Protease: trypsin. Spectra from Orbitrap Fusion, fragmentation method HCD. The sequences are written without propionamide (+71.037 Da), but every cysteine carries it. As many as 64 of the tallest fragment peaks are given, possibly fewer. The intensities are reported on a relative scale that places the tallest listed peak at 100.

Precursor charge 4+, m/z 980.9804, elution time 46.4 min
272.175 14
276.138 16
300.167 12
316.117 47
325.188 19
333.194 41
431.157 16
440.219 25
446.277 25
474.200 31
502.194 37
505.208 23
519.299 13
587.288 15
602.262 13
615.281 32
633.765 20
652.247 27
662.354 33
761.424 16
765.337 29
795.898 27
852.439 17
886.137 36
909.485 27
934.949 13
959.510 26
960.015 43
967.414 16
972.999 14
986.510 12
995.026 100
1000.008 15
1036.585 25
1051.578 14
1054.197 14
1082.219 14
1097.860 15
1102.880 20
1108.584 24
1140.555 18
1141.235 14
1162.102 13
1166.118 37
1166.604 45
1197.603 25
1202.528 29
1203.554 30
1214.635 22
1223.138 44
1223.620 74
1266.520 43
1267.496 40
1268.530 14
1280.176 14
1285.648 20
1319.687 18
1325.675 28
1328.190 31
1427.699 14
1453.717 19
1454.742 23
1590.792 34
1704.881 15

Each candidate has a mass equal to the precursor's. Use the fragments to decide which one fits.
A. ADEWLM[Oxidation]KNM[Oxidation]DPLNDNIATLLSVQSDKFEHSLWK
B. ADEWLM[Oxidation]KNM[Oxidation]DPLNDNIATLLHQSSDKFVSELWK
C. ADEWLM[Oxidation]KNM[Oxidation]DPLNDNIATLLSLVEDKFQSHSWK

B, that is, ADEWLM[Oxidation]KNM[Oxidation]DPLNDNIATLLHQSSDKFVSELWK. The matched b and y ions number 19 for A, 24 for B and 18 for C.

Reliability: 99%
Labelled peaks: y2 (333.194); y3 (446.277); y5 (662.354); y6 (761.424); y8 (1036.585); y11 (1325.675); y12 (1453.717); y13 (1590.792); y13++ (795.898); y14++ (852.439); y16++ (959.510); y17++ (995.026); y18++ (1051.578); y19++ (1108.584); y20++ (1166.118); y21++ (1223.138); y23++ (1328.190); y28+++ (1102.880); y29+++ (1140.555); b3 (316.117); b4 (502.194); b5 (615.281); b10 (1266.520); b10++ (633.765); y17-NH3++ (986.510); y23-NH3++ (1319.687); a4 (474.200); a5 (587.288); int M[Oxidation]K (276.138); int PLN (325.188); int DEW (431.157); int DPLN (440.219); int KNM[Oxidation]D (505.208); y16++ isotope (960.015)